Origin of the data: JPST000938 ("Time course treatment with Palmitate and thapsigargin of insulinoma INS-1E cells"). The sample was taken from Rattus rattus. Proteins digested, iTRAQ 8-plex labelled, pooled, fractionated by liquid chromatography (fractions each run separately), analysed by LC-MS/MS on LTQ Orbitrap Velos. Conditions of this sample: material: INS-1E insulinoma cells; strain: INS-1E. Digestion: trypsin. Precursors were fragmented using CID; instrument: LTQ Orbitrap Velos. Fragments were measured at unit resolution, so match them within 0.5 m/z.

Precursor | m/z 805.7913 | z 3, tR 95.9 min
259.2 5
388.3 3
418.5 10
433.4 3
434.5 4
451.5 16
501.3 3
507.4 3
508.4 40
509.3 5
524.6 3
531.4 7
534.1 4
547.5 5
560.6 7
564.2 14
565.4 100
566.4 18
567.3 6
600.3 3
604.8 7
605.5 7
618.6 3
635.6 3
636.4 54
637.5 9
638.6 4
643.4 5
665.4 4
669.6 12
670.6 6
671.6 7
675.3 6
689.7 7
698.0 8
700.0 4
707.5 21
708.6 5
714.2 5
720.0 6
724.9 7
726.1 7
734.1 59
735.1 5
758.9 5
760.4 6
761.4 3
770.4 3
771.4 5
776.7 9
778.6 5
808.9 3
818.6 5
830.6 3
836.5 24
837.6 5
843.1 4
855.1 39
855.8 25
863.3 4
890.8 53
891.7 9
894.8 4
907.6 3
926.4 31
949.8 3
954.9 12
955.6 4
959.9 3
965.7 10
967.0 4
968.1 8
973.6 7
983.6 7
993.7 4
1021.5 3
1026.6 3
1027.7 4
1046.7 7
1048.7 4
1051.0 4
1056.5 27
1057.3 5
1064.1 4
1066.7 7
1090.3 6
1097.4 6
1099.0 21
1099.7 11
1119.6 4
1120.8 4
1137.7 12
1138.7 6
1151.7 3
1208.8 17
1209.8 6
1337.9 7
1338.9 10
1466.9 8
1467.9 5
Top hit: (itraq8)-LLGTIYTAAEEIEAAGGK(itraq8)
How sure: near certain, 99%
PTMs: an iTRAQ 8-plex tag on the N-terminus and an iTRAQ 8-plex tag on K18; Molecular formula: C94[13C]14H179N25[15N]2O34; Share of listed intensity explained: 60%; From protein: Hydroxysteroid dehydrogenase-like protein 2 (Hsdl2, Q4V8F9); Location: 50-67; Precursor neutral mass: 2414.352 Da; Residues whose order the peaks leave open: G3-Y6
Annotation:
418.5 → b(1)
433.4 → y(1)-H2O
451.5 → y(1)
508.4 → y(2)
509.3 → y(2) 13C
531.4 → b(2)
565.4 → y(3)
566.4 → y(3) 13C
636.4 → y(4)
637.5 → y(4) 13C
669.6 → b(10)++
707.5 → y(5)
708.6 → y(5) 13C
726.1 → y(12)++
734.1 → b(11)++
818.6 → y(6)-H2O
836.5 → y(6)
837.6 → y(6) 13C
855.1 → b(13)++
890.8 → b(14)++
926.4 → b(15)++
954.9 → b(16)++
965.7 → b(6)
1048.7 → b(7)-H2O
1066.7 → b(7)
1137.7 → b(8)
1138.7 → b(8) 13C
1208.8 → b(9)
1209.8 → b(9) 13C
1337.9 → b(10)
1466.9 → b(11)
1467.9 → b(11) 13C